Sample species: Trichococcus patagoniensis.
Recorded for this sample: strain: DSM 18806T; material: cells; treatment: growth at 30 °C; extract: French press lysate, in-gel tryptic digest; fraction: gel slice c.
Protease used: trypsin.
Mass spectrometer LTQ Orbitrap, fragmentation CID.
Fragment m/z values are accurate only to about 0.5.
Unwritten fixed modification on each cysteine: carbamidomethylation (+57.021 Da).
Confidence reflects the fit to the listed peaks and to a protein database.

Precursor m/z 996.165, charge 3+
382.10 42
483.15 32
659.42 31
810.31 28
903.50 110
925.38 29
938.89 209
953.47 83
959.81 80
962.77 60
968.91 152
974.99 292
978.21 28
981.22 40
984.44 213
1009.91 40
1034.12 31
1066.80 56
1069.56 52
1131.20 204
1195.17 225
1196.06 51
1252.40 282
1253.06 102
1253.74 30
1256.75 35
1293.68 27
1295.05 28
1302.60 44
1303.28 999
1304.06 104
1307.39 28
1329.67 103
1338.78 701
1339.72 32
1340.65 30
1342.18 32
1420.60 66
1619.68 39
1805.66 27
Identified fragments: 1256.75 = y12, 1619.68 = y15, 810.31 = y15^2, 1805.66 = y16, 903.50 = y16^2, 959.81 = y17^2, 1009.91 = y18^2, 1066.80 = y19^2, 1131.20 = y20^2, 1195.17 = y21^2, 1252.40 = y22^2, 1303.28 = y23^2, 1338.78 = y24^2, 382.10 = b3, 483.15 = b4, 1329.67 = y24-H2O^2
Proposed peptide: M[Oxidation]YATDQENVLWAEYLNQATALNGVKK, highly likely, 90%
Modifications: oxidation on M1 | Chemical formula: C132H204N34O43S | Theoretical neutral mass: 2985.4542 Da | Intensity explained: 63% | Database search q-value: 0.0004 | Source protein: Phosphoribosylaminoimidazole-succinocarboxamide synthase (purC, A0A2T5IIL1) | Organism: Trichococcus patagoniensis | Measured neutral mass: 2985.473 Da | Residues whose order the peaks leave open: M1-Y2, A12-Y14, L15-K26